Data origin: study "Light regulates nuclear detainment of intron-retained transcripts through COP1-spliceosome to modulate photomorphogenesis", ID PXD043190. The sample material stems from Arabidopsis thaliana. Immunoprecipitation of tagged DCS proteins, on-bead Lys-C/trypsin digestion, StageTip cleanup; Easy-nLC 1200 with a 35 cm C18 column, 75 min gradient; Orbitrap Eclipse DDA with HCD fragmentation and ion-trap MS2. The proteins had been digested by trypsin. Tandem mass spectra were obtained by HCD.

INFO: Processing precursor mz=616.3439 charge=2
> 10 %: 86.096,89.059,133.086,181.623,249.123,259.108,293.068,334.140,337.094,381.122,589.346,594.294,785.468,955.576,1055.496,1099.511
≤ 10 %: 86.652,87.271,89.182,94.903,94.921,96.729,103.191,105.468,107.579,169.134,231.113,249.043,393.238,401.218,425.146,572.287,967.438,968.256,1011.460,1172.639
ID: EFGLPVGIFPR - 90%
Modified residues: none | Precursor error: -2.3 ppm | Share of listed intensity explained: 47% | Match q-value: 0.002 | Protein match: At3g08890 (T16O11.17, Q9SR89) | Residues: 60-70 | Species: Arabidopsis thaliana | Order taken from the database: E1-F2, P5-V6, G7-R11
Assigned peaks: 589.346 = y5; 785.468 = y7; 393.238 = y7^2; 955.576 = y9; 334.140 = b3; 259.108 = b2-H2O; 249.123 = a2; 86.096 = imm L/I